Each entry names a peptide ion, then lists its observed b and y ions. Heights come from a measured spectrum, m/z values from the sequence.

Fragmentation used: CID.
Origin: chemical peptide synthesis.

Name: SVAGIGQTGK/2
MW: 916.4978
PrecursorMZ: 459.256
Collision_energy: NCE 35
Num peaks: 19
147.113 1 y1
187.108 33 b2
204.134 3 y2
258.145 11 b3
302.177 1 y6²⁺
305.182 6 y3
315.166 5 b4
366.206 21 y8²⁺
415.740 1 y9²⁺
428.250 27 b5
433.241 4 y4
485.272 2 b6
490.262 62 y5
603.346 8 y6
613.330 2 b7
660.367 28 y7
714.378 4 b8
731.405 100 y8
771.400 1 b9

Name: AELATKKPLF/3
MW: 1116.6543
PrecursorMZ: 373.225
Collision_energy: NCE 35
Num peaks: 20
166.086 4 y1
201.087 12 b2
279.170 1 y2
307.679 1 b6²⁺
314.171 1 b3
316.710 1 y5²⁺
367.234 6 y6²⁺
385.208 1 b4
402.753 7 y7²⁺
420.253 1 b8²⁺
459.295 100 y8²⁺
476.795 3 b9²⁺
486.256 1 b5
504.318 1 y4
523.816 36 y9²⁺
614.351 1 b6
632.413 1 y5
733.461 1 y6
742.446 1 b7
804.498 1 y7

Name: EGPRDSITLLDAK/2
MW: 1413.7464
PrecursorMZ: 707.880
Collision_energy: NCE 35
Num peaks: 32
218.150 11 y2
284.124 1 b3
333.177 7 y3
378.188 1 b7²⁺
387.242 1 y7²⁺
428.712 3 b8²⁺
440.225 2 b4
446.261 6 y4
485.254 3 b9²⁺
488.271 1 y9²⁺
541.796 2 b10²⁺
555.252 5 b5
559.345 5 y5
566.322 1 y10²⁺
599.309 6 b11²⁺
614.848 2 y11²⁺
634.828 5 b12²⁺
642.284 3 b6
643.359 100 y12²⁺
660.393 7 y6
755.368 8 b7
773.477 2 y7
856.416 10 b8
860.509 7 y8
969.500 15 b9
975.536 2 y9
1082.584 16 b10
1131.637 1 y10
1197.611 49 b11
1228.690 1 y11
1268.648 16 b12
1285.711 1 y12

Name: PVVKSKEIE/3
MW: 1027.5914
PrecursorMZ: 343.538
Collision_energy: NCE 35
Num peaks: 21
148.060 73 y1
197.128 39 b2
212.650 9 b4²⁺
256.166 2 b5²⁺
261.145 8 y2
296.197 15 b3
303.161 9 y5²⁺
320.213 6 b6²⁺
367.208 9 y6²⁺
384.734 19 b7²⁺
390.187 1 y3
416.742 57 y7²⁺
424.292 20 b4
441.276 100 b8²⁺
466.277 49 y8²⁺
511.324 1 b5
518.282 3 y4
605.314 15 y5
639.419 2 b6
733.409 2 y6
768.461 1 b7